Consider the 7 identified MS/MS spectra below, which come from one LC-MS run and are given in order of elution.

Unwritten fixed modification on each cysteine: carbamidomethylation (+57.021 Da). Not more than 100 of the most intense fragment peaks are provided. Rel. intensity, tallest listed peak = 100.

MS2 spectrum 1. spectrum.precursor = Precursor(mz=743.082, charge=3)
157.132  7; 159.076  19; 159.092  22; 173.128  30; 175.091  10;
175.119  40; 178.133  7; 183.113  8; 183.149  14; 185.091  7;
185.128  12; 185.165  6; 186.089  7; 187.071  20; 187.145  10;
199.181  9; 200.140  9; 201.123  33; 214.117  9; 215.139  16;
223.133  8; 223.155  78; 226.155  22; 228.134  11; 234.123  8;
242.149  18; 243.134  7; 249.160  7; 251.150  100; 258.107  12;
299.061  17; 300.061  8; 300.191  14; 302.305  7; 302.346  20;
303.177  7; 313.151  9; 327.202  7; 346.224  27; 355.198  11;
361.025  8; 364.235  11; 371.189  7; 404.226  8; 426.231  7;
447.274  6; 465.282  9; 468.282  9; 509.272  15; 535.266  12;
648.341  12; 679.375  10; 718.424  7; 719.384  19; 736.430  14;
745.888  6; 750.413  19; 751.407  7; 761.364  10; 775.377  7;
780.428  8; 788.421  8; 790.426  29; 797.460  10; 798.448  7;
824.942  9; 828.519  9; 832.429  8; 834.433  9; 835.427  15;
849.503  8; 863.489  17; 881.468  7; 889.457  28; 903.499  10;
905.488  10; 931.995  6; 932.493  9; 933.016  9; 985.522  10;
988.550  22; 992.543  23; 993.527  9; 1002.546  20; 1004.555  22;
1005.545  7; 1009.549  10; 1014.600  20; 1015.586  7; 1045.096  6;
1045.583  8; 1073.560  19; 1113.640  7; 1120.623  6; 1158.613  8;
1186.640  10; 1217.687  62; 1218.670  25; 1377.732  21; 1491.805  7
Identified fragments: 175.119 -> y1, 223.155 -> a2, 251.150 -> b2, 346.224 -> b3-H2O, 355.198 -> int(PKE), 364.235 -> b3, 447.274 -> b4-H2O, 465.282 -> b4, 468.282 -> int(PKEL), 679.375 -> y5, 718.424 -> b7-H2O, 736.430 -> b7, 750.413 -> y6, 824.942 -> y14++, 849.503 -> b8, 863.489 -> y7, 881.468 -> y15++, 903.499 -> b16-H2O++, 931.995 -> y16++, 932.493 -> y16++ iso1, 988.550 -> y17++, 992.543 -> y8, 1009.549 -> b9, 1045.096 -> y18++, 1120.623 -> y9, 1217.687 -> y10, 1377.732 -> y11
Call: HLLTISALCPKELAYLIDR isolated at M+1, probability 99%
Bond coverage: 14 of 18

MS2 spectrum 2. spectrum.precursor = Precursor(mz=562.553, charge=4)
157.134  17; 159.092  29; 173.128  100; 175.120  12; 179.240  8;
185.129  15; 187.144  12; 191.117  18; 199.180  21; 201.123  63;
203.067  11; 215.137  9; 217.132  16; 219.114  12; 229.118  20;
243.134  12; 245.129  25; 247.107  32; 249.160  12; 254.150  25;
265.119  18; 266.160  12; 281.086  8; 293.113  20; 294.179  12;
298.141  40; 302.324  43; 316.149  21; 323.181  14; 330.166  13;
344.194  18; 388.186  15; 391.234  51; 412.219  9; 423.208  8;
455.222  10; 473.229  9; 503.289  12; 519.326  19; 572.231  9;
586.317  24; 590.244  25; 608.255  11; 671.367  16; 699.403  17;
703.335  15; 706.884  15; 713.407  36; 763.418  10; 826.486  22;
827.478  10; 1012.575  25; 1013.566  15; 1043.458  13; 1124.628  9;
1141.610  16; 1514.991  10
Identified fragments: 159.092 -> imm W, 265.119 -> a2, 293.113 -> b2, 294.179 -> y2, 298.141 -> int(IDS-H2O), 316.149 -> int(IDS), 323.181 -> int(GHK), 330.166 -> int(SIE), 388.186 -> b3-H2O, 391.234 -> y3, 519.326 -> y4, 590.244 -> b5-H2O, 608.255 -> b5, 671.367 -> y11++, 703.335 -> b6-H2O, 706.884 -> y12++, 713.407 -> y6, 763.418 -> y13++, 826.486 -> y7, 1012.575 -> y8, 1141.610 -> y9
Call: EYIDSILASIEWLGHKPFK isolated at M+1, probability 99%
Bond coverage: 12 of 18

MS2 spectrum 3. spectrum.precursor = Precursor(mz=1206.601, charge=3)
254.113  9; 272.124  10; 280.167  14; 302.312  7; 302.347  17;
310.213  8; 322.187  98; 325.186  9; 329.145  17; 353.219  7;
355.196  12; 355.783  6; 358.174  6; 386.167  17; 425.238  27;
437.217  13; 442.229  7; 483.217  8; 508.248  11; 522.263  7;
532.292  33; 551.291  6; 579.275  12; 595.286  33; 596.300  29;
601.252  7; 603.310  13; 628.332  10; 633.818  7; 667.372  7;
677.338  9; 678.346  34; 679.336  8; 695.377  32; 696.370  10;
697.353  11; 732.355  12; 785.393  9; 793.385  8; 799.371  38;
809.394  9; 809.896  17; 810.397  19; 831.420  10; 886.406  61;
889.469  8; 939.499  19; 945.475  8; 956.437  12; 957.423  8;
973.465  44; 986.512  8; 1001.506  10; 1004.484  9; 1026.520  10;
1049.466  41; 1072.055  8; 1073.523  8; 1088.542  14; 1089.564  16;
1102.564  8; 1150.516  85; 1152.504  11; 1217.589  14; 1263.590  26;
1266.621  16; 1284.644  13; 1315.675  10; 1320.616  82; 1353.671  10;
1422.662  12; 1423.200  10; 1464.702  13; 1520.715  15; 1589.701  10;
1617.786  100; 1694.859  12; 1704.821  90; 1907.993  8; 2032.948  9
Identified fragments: 254.113 -> b3-H2O, 272.124 -> b3, 310.213 -> int(PLV), 322.187 -> y2, 325.186 -> int(NPL), 329.145 -> int(VDN), 355.196 -> int(PSLG), 358.174 -> a4, 386.167 -> b4, 425.238 -> int(PLVD), 437.217 -> y3, 442.229 -> int(LVDN), 483.217 -> b5, 508.248 -> y4, 579.275 -> b6-NH3, 595.286 -> y5, 596.300 -> b6, 667.372 -> a7, 678.346 -> b7-NH3, 695.377 -> b7, 793.385 -> b8-NH3, 799.371 -> y7, 809.394 -> y15++, 809.896 -> y15++ iso1, 810.397 -> b8, 886.406 -> y8, 956.437 -> b9-NH3, 973.465 -> b9, 1049.466 -> y9, 1150.516 -> y10, 1263.590 -> y11, 1266.621 -> b12-H2O, 1284.644 -> b12, 1320.616 -> y12, 1353.671 -> b13-H2O, 1520.715 -> y14, 1617.786 -> y15, 1704.821 -> y16, 2032.948 -> y19
Call: AAENPLVDYPTISLVDNVSPSLGITYSGFSADFR isolated at M+2, probability 98%
Bond coverage: 22 of 33

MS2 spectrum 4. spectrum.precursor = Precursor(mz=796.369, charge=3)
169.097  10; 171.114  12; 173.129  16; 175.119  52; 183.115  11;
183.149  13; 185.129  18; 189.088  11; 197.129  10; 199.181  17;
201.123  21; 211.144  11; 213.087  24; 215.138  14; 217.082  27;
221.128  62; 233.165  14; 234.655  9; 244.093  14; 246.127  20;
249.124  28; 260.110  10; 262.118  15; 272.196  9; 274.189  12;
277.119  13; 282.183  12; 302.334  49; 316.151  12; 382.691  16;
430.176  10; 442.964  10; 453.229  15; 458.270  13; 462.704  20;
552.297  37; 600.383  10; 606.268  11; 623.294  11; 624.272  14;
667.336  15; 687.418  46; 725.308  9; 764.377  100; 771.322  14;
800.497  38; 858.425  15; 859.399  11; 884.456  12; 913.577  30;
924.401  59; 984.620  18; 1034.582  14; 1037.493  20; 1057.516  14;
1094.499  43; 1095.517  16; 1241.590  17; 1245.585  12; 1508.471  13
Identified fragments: 171.114 -> int(GL), 175.119 -> y1, 213.087 -> int(PD), 221.128 -> a2, 244.093 -> int(EN), 249.124 -> b2, 262.118 -> int(NF), 277.119 -> int(FE), 382.691 -> y6++, 453.229 -> y3, 462.704 -> y7++, 552.297 -> y4, 624.272 -> b5-H2O, 667.336 -> y5, 764.377 -> y6, 771.322 -> b6-H2O, 924.401 -> y7, 1037.493 -> y8, 1094.499 -> y9, 1241.590 -> y10
Call: TFETYFLENFGLCPDVFMR isolated at M+1, probability 98%
Bond coverage: 10 of 18

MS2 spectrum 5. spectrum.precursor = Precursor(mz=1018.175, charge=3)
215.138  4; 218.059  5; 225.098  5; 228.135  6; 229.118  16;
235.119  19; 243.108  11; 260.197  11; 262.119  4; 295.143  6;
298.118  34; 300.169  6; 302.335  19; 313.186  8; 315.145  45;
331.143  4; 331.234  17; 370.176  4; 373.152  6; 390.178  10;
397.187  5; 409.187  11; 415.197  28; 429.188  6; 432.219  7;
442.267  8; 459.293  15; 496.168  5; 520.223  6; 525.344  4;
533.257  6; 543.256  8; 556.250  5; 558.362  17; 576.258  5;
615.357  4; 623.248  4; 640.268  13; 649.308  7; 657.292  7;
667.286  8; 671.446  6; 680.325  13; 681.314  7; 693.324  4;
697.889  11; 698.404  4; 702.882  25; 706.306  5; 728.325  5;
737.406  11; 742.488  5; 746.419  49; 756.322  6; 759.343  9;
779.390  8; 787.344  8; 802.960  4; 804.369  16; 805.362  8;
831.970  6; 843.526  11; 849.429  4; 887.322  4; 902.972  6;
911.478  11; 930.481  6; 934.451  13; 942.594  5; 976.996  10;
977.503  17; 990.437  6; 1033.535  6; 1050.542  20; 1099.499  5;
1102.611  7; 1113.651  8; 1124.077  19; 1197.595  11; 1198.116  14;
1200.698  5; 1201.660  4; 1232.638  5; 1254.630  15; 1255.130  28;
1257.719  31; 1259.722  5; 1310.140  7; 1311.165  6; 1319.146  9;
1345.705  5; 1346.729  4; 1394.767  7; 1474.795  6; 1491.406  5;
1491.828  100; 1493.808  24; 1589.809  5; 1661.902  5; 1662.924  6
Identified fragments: 218.059 -> int(CG), 228.135 -> int(VQ), 229.118 -> b2, 235.119 -> int(PH), 243.108 -> int(QN), 260.197 -> y2, 262.119 -> int(NF), 295.143 -> int(FF), 300.169 -> int(LW), 313.186 -> int(QAL), 315.145 -> int(WQ), 331.143 -> int(CGI), 331.234 -> y3, 390.178 -> int(QNF), 397.187 -> b3-H2O, 409.187 -> int(NFF), 415.197 -> b3, 429.188 -> int(WQN), 442.267 -> y4-NH3, 459.293 -> y4, 496.168 -> int(FMCG), 543.256 -> b4, 558.362 -> y5, 576.258 -> int(WQNF), 640.268 -> b5-NH3, 657.292 -> b5, 671.446 -> y6, 697.889 -> y14++, 737.406 -> y15-H2O++, 742.488 -> y7, 746.419 -> y15++, 787.344 -> b6-NH3, 802.960 -> y16++, 804.369 -> b6, 843.526 -> y8, 902.972 -> y18-NH3++, 911.478 -> y18++, 942.594 -> y9, 976.996 -> y19++, 977.503 -> y19++ iso1, 1050.542 -> y20++, 1113.651 -> y11, 1124.077 -> y21++, 1197.595 -> y22++, 1200.698 -> y12, 1254.630 -> y23++, 1255.130 -> y23++ iso1, 1257.719 -> y13, 1310.140 -> y24-NH3++, 1394.767 -> y14, 1474.795 -> y15-NH3, 1491.828 -> y15
Call: DLWQNFFFMCGIPHGSGNVTAIVQALK isolated at M+2, probability 99%
Bond coverage: 22 of 26; Protein's organism: Giardia duodenalis

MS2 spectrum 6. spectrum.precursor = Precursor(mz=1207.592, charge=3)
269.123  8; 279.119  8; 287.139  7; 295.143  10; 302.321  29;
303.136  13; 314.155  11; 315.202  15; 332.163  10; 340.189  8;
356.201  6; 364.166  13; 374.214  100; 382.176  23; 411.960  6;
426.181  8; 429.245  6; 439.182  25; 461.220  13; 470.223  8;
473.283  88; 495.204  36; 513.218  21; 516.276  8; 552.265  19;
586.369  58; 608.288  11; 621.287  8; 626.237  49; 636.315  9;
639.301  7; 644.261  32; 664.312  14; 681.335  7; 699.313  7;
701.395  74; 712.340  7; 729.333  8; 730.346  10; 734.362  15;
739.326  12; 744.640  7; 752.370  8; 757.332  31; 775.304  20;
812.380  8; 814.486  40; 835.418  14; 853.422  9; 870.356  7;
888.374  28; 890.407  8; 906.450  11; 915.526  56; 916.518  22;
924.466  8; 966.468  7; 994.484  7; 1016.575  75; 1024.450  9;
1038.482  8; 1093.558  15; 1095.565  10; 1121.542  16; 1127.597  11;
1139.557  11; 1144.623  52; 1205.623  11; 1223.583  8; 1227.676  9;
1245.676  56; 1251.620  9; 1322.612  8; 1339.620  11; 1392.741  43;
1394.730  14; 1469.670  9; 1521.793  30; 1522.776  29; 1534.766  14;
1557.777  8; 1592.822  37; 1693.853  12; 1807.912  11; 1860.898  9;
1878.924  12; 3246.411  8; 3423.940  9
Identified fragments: 295.143 -> int(FF), 314.155 -> b3-H2O, 332.163 -> b3, 340.189 -> int(PEL), 356.201 -> y3-H2O, 364.166 -> int(SFF-H2O), 374.214 -> y3, 382.176 -> int(SFF), 426.181 -> int(FFM), 439.182 -> int(PDPE), 461.220 -> b4-H2O, 473.283 -> y4, 513.218 -> int(SFFM), 552.265 -> int(PDPEL), 586.369 -> y5, 608.288 -> b5-H2O, 639.301 -> int(PDPELS), 701.395 -> y6, 739.326 -> b6-H2O, 757.332 -> b6, 814.486 -> y7, 870.356 -> b7-H2O, 888.374 -> b7, 915.526 -> y8, 1016.575 -> y9, 1127.597 -> y10-NH3, 1144.623 -> y10, 1227.676 -> y11-H2O, 1245.676 -> y11, 1251.620 -> y23-NH3++, 1392.741 -> y12, 1521.793 -> y13, 1592.822 -> y14, 1693.853 -> y15, 1807.912 -> y16, 1878.924 -> y17
Call: MISFFMMPDPELSLTANTAEFTQTTLDIVQAR isolated at M+2, probability 99%
Bond coverage: 18 of 31; Protein's organism: Giardia duodenalis

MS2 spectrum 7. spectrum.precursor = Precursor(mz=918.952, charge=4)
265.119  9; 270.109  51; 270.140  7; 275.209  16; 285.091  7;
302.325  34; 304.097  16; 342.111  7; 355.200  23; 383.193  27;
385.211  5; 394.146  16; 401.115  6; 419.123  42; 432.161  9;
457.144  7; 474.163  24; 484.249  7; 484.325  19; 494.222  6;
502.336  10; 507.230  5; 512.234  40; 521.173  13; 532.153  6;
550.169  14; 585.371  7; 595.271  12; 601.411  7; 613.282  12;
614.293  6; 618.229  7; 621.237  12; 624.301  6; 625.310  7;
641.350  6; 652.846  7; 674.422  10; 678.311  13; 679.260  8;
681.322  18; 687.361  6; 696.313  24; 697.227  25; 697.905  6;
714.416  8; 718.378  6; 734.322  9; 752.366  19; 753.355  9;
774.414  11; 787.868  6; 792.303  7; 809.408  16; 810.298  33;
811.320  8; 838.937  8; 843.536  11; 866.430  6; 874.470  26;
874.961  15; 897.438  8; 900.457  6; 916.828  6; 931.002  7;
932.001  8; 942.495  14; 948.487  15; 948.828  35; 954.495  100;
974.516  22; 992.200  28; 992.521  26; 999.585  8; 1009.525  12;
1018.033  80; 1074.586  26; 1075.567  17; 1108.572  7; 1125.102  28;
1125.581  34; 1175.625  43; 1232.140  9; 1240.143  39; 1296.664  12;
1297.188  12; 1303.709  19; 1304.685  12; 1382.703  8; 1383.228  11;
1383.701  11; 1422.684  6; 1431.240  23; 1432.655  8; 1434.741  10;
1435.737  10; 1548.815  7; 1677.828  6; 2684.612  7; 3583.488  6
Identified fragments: 270.109 -> int(PGD), 275.209 -> y2, 304.097 -> b3, 383.193 -> int(LPGD), 394.146 -> int(DMF), 401.115 -> b4-H2O, 419.123 -> b4, 484.325 -> y4-H2O, 502.336 -> y4, 507.230 -> int(DMFL), 512.234 -> int(PGDIE), 532.153 -> b5-H2O, 550.169 -> b5, 601.411 -> y5, 613.282 -> int(PGDIET), 697.227 -> b6, 774.414 -> y13++, 792.303 -> b7-H2O, 838.937 -> y14++, 843.536 -> y7, 874.470 -> y15++, 931.002 -> y16++, 954.495 -> y26+++, 974.516 -> y17++, 992.200 -> y27+++, 1009.525 -> y18-NH3++, 1018.033 -> y18++, 1074.586 -> y19++, 1125.102 -> y20++, 1175.625 -> y21++, 1240.143 -> y22++, 1303.709 -> y11, 1382.703 -> y25++, 1431.240 -> y26++, 1434.741 -> y12, 1435.737 -> y12 iso1
Call: DGMDMFLPGDIETTISSLAELMGCKDELVNLKK isolated at M+2, probability 99%
Bond coverage: 22 of 32

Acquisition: The sample material stems from Giardia duodenalis assemblage B. Trophozoite pellets lysed in 8 M urea, reduced, alkylated, acetone precipitated, trypsin digested; 500 ng injected in triplicate on EASY-nLC 1000 C18 60 min gradient, Q Exactive HF, top-15 data-dependent acquisition. Recorded for this sample: strain: WBC6; material: trophozoites; genotype: wild type (untransfected); medium: modified TYI-S-33. Proteolysis: trypsin. The instrument in this experiment was Q Exactive HF; ions were fragmented by HCD.